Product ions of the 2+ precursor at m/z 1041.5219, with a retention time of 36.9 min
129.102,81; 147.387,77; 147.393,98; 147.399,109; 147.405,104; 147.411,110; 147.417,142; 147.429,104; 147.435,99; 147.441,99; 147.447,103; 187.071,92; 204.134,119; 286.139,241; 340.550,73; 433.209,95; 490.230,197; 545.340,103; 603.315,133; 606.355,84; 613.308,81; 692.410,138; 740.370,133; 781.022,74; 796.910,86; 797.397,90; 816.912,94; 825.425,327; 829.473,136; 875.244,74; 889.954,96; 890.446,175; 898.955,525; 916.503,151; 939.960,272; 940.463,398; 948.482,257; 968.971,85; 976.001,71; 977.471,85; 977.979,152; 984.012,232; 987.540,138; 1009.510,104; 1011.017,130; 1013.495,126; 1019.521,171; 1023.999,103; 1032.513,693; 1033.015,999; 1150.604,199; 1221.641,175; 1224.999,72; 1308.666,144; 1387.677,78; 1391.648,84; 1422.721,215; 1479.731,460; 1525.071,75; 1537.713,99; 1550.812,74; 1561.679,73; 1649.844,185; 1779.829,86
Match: DAVFGLGNSAYASHFNKVGK
Estimated confidence: very high, 99%
Calculated mass: 2081.0330 Da | Mass error: -1.8 ppm | Backbone bonds with an ion: 17 of 19 | Observed mass: 2081.029 Da | Residues whose order the peaks leave open: N16-K17, G19-K20
Annotated peaks: {"204.134": "y2", "545.340": "y5", "692.410": "y6", "829.473": "y7", "916.503": "y8", "987.540": "y9", "1150.604": "y10", "1221.641": "y11", "1308.666": "y12", "1422.721": "y13", "1479.731": "y14", "740.370": "y14++", "796.910": "y15++", "1649.844": "y16", "825.425": "y16++", "898.955": "y17++", "948.482": "y18++", "984.012": "y19++", "187.071": "b2", "286.139": "b3", "433.209": "b4", "490.230": "b5", "603.315": "b6", "1537.713": "b15", "1779.829": "b17", "939.960": "b18++", "129.102": "y1-H2O", "816.912": "y16-NH3++", "889.954": "y17-H2O++", "890.446": "y17-NH3++", "1032.513": "precursor-H2O++", "1033.015": "precursor-NH3++", "940.463": "b18++ isotope"}

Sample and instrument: Recorded for this sample: run type: standard. Fragmentation technique: HCD. The sample consists of synthetic peptides.